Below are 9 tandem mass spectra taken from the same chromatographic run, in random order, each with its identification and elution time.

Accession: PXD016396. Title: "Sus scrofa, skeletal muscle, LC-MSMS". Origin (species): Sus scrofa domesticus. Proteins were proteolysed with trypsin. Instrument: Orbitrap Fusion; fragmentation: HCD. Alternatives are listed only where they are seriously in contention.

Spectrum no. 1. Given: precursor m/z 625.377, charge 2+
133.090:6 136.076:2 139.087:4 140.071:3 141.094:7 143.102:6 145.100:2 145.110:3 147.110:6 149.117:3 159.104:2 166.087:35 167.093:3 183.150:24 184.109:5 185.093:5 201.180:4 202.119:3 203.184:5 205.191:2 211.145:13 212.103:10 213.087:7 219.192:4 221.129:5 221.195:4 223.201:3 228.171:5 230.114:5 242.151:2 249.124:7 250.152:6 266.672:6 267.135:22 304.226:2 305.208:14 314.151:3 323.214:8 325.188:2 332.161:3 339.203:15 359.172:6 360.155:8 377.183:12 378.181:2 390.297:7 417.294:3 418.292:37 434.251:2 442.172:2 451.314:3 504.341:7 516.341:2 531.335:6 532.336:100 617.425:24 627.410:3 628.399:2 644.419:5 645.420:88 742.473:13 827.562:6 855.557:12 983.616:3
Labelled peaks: 166.087 [y(1) +F]; 267.135 [y(2) +T]; 418.292 [b(1) +[iTRAQ8plex]-I]; 532.336 [b(2) +N]; 645.420 [b(3) +L]; 742.473 [b(4) +P]; 855.557 [b(5) +I]; 983.616 [b(6) +Q]; 249.124 [y(2)-H2O]; 377.183 [y(3)-H2O]; 627.410 [b(3)-H2O]; 628.399 [b(3)-NH3]; 390.297 [a(1)]; 504.341 [a(2)]; 617.425 [a(3)]; 827.562 [a(5)]; 183.150 [LP-CO internal]; 202.119 [QT-CO internal]; 211.145 [LP internal]; 212.103 [QT-H2O internal]; 230.114 [QT internal]; 242.151 [IQ internal]; 325.188 [NLP internal]; 339.203 [PIQ internal]
Suggested sequence: [iTRAQ8plex]-INLPIQTF
Reliability: 99%
Runners-up: nothing close
Elution time: 66.5 minutes

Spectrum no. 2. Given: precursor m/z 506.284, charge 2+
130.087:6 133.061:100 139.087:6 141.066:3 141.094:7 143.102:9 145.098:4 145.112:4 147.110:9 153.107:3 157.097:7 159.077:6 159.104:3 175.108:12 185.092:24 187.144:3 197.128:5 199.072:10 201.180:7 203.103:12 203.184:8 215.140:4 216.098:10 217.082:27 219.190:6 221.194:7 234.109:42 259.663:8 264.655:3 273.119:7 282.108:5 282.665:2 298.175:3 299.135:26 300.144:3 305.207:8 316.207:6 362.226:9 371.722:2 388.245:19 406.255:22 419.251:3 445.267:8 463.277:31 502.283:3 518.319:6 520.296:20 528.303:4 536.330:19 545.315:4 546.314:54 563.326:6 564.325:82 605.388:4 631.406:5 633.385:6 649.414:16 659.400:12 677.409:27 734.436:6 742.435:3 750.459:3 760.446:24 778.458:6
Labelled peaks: 133.061 [y(1) +N]; 234.109 [y(2) +T]; 406.255 [b(1) +[iTRAQ8plex]-T]; 463.277 [b(2) +G]; 564.325 [b(3) +T]; 677.409 [b(4) +L]; 778.458 [b(5) +T]; 216.098 [y(2)-H2O]; 217.082 [y(2)-NH3]; 445.267 [b(2)-H2O]; 546.314 [b(3)-H2O]; 659.400 [b(4)-H2O]; 760.446 [b(5)-H2O]; 536.330 [a(3)]; 649.414 [a(4)]; 750.459 [a(5)]; 141.066 [GT-H2O internal]; 159.077 [GT internal]; 175.108 [TT-CO internal]; 185.092 [TT-H2O internal]; 187.144 [TL-CO internal]; 197.128 [TL-H2O internal]; 203.103 [TT internal]; 215.140 [TL internal]
Suggested sequence: [iTRAQ8plex]-TGTLTTN
Reliability: 99%
Runners-up: nothing close
Elution time: 26.5 minutes

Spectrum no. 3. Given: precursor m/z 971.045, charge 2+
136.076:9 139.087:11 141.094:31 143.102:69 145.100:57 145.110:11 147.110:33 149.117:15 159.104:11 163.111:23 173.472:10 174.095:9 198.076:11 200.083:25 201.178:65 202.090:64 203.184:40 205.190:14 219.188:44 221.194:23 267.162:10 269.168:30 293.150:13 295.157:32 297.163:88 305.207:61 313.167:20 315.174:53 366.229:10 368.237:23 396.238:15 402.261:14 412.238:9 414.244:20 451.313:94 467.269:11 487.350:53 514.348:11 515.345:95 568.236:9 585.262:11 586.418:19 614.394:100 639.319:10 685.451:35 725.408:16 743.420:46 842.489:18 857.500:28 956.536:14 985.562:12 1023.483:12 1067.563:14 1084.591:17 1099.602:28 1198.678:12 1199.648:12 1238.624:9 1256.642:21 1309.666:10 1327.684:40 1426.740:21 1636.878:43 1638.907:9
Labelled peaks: 451.313 [y(1) +K[iTRAQ8plex]]; 743.420 [y(3) +EY]; 842.489 [y(4) +V]; 956.536 [y(5) +N]; 1084.591 [y(6) +Q]; 1256.642 [y(8) +GD]; 1327.684 [y(9) +A]; 1426.740 [y(10) +V]; 402.261 [b(1) +[iTRAQ8plex]-P]; 515.345 [b(2) +I]; 685.451 [b(4) +VA]; 857.500 [b(6) +GD]; 985.562 [b(7) +Q]; 1099.602 [b(8) +N]; 1198.678 [b(9) +V]; 725.408 [y(3)-H2O]; 1067.563 [y(6)-NH3]; 1238.624 [y(8)-H2O]; 1309.666 [y(9)-H2O]; 487.350 [a(2)]; 586.418 [a(3)]; 136.076 [imm(Y)]
Suggested sequence: [iTRAQ8plex]-PIVAGDQNVEYK[iTRAQ8plex]
Reliability: 99%
Runners-up: nothing close
Elution time: 42.3 minutes

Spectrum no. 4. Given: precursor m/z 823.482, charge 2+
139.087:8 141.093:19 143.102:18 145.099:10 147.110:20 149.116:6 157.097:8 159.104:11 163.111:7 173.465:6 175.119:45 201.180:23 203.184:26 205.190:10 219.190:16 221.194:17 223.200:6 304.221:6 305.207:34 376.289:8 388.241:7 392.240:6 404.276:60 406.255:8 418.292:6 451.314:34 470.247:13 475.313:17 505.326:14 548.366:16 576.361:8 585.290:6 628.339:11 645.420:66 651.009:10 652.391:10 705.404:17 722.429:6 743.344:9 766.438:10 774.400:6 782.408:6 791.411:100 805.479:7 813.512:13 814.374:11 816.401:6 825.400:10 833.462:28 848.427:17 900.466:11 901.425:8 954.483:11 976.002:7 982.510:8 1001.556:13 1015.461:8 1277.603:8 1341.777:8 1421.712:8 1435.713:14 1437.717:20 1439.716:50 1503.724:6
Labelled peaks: 451.314 [y(1) +K[iTRAQ8plex]]; 548.366 [y(2) +P]; 645.420 [y(3) +P]; 813.512 [y(5) +PA]; 404.276 [b(1) +[iTRAQ8plex]-V]; 475.313 [b(2) +A]; 576.361 [b(3) +T]; 705.404 [b(4) +E]; 833.462 [b(5) +Q]; 1001.556 [b(7) +PA]; 376.289 [a(1)]
Suggested sequence: [iTRAQ8plex]-VATEQPAPPK[iTRAQ8plex]
Reliability: 99%
Runners-up: nothing close
Elution time: 28.1 minutes

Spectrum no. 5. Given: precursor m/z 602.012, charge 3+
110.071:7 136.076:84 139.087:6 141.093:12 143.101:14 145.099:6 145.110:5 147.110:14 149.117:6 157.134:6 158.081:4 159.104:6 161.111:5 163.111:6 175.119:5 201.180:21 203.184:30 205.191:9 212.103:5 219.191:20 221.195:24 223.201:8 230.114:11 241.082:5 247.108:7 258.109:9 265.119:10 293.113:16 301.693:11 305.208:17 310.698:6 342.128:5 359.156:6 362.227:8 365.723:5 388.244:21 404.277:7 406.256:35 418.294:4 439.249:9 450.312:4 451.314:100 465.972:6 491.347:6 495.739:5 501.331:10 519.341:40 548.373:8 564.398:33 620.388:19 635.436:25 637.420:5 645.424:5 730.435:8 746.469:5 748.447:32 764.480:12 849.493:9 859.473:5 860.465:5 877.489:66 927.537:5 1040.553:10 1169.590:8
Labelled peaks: 451.314 [y(1) +K[iTRAQ8plex]]; 564.398 [y(2) +I]; 635.436 [y(3) +A]; 764.480 [y(4) +E]; 927.537 [y(5) +Y]; 406.256 [b(1) +[iTRAQ8plex]-T]; 519.341 [b(2) +I]; 620.388 [b(3) +T]; 748.447 [b(4) +Q]; 877.489 [b(5) +E]; 1040.553 [b(6) +Y]; 1169.590 [b(7) +E]; 746.469 [y(4)-H2O]; 501.331 [b(2)-H2O]; 730.435 [b(4)-H2O]; 859.473 [b(5)-H2O]; 860.465 [b(5)-NH3]; 491.347 [a(2)]; 849.493 [a(5)]; 212.103 [TQ-H2O internal]; 230.114 [TQ internal]; 258.109 [QE internal]; 265.119 [EY-CO internal]; 293.113 [EY internal]; 359.156 [TQE internal]; 136.076 [imm(Y)]
Suggested sequence: [iTRAQ8plex]-TITQEYEAIK[iTRAQ8plex]
Reliability: 99%
Runners-up: nothing close
Elution time: 47.6 minutes

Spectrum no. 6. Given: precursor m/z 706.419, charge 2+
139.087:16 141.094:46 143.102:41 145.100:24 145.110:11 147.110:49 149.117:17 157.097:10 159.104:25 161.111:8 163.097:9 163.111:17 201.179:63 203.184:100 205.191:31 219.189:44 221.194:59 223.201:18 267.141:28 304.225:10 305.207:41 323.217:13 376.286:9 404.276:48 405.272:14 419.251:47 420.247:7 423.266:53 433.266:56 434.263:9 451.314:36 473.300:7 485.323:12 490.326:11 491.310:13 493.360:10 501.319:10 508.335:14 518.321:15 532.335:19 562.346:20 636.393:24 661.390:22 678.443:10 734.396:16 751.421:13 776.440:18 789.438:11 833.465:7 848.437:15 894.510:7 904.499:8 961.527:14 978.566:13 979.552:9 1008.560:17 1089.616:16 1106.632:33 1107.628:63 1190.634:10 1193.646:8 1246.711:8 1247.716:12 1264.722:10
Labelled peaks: 451.314 [y(1) +K[iTRAQ8plex]]; 508.335 [y(2) +G]; 636.393 [y(4) +GA]; 751.421 [y(5) +N[Deamidated]]; 1008.560 [y(8) +SAV]; 404.276 [b(1) +[iTRAQ8plex]-V]; 491.310 [b(2) +S]; 562.346 [b(3) +A]; 776.440 [b(5) +VN[Deamidated]]; 833.465 [b(6) +G]; 904.499 [b(7) +A]; 961.527 [b(8) +G]; 490.326 [y(2)-H2O]; 734.396 [y(5)-NH3]; 473.300 [b(2)-H2O]; 376.286 [a(1)]
Suggested sequence: [iTRAQ8plex]-VSAVN[Deamidated]GAGK[iTRAQ8plex]
Reliability: 99%
Runners-up: nothing close
Elution time: 29.8 minutes

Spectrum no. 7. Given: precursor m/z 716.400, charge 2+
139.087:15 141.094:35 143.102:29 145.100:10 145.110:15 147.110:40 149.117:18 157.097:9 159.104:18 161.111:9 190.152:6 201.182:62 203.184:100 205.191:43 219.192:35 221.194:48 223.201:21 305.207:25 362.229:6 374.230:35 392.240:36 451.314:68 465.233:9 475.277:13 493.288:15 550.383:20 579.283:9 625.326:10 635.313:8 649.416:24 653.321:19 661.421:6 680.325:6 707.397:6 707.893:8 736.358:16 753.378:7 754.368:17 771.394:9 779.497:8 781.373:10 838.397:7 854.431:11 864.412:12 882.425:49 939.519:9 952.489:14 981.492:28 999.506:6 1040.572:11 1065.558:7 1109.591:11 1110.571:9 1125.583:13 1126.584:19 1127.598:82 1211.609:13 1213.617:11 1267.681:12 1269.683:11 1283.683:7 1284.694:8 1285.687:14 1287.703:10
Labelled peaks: 451.314 [y(1) +K[iTRAQ8plex]]; 550.383 [y(2) +V]; 779.497 [y(4) +TQ]; 939.519 [y(5) +C[Carbamidomethyl]]; 1040.572 [y(6) +T]; 392.240 [b(1) +[iTRAQ8plex]-S]; 493.288 [b(2) +T]; 653.321 [b(3) +C[Carbamidomethyl]]; 754.368 [b(4) +T]; 882.425 [b(5) +Q]; 981.492 [b(6) +V]; 661.421 [y(3)-NH3]; 475.277 [b(2)-H2O]; 635.313 [b(3)-H2O]; 736.358 [b(4)-H2O]; 864.412 [b(5)-H2O]; 625.326 [a(3)]; 854.431 [a(5)]; 707.397 [p-H2O++]; 707.893 [p-NH3++]
Suggested sequence: [iTRAQ8plex]-STC[Carbamidomethyl]TQVK[iTRAQ8plex]
Reliability: 99%
Runners-up: nothing close
Elution time: 17.6 minutes

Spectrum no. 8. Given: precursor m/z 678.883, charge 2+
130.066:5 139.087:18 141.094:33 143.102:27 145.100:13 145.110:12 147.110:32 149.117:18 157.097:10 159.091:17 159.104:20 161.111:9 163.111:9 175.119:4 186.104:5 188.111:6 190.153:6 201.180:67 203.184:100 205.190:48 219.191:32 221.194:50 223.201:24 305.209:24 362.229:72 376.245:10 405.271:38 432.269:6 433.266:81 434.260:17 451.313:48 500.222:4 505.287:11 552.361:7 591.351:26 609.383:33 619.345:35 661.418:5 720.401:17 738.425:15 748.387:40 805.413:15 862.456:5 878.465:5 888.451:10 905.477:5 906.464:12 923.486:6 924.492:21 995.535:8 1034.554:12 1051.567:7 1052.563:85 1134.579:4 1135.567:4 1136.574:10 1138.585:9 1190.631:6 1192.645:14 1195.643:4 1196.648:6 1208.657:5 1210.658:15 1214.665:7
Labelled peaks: 451.313 [y(1) +K[iTRAQ8plex]]; 552.361 [y(2) +T]; 609.383 [y(3) +G]; 738.425 [y(4) +E]; 924.492 [y(5) +W]; 995.535 [y(6) +A]; 362.229 [b(1) +[iTRAQ8plex]-G]; 433.266 [b(2) +A]; 619.345 [b(3) +W]; 748.387 [b(4) +E]; 805.413 [b(5) +G]; 906.464 [b(6) +T]; 888.451 [b(6)-H2O]; 405.271 [a(2)]; 591.351 [a(3)]; 878.465 [a(6)]; 159.091 [imm(W)]; 305.209 [cleaved tag]
Suggested sequence: [iTRAQ8plex]-GAWEGTK[iTRAQ8plex]
Reliability: 99%
Runners-up: nothing close
Elution time: 28.5 minutes

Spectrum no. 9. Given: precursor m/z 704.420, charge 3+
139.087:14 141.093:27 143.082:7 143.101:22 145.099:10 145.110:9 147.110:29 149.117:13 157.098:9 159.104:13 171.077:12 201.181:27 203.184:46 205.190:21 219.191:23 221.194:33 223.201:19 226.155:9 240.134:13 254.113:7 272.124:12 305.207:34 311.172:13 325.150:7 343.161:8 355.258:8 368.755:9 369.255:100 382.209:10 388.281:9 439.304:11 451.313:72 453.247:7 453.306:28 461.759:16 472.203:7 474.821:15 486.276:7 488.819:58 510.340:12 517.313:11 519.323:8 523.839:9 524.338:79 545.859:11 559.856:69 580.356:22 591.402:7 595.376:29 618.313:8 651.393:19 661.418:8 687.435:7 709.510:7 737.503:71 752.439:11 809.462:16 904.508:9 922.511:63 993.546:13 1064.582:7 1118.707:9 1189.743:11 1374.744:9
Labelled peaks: 451.313 [y(1) +K[iTRAQ8plex]]; 580.356 [y(2) +E]; 651.393 [y(3) +A]; 752.439 [y(4) +T]; 809.462 [y(5) +G]; 922.511 [y(6) +P[Oxidation]]; 461.759 [y(6)++]; 993.546 [y(7) +A]; 1064.582 [y(8) +A]; 1374.744 [y(12)]; 737.503 [b(1) +[iTRAQ8plex]-K[iTRAQ8plex]]; 369.255 [b(1)++]; 453.306 [b(3)++ +PA]; 488.819 [b(4)++ +A]; 524.338 [b(5)++ +A]; 1118.707 [b(6) +A]; 559.856 [b(6)++]; 1189.743 [b(7) +A]; 595.376 [b(7)++]; 453.247 [y(6)-NH3++]; 709.510 [a(1)]; 143.082 [AA internal]; 171.077 [P[Oxidation]G internal]; 240.134 [PAA internal]; 254.113 [P[Oxidation]GT-H2O internal]; 272.124 [P[Oxidation]GT internal]; 311.172 [PAAA internal]; 343.161 [AP[Oxidation]GT internal]; 472.203 [P[Oxidation]GTAE internal]
Suggested sequence: [iTRAQ8plex]-K[iTRAQ8plex]PAAAAAP[Oxidation]GTAEK[iTRAQ8plex]
Reliability: 90%
Runners-up: nothing close
Elution time: 21.9 minutes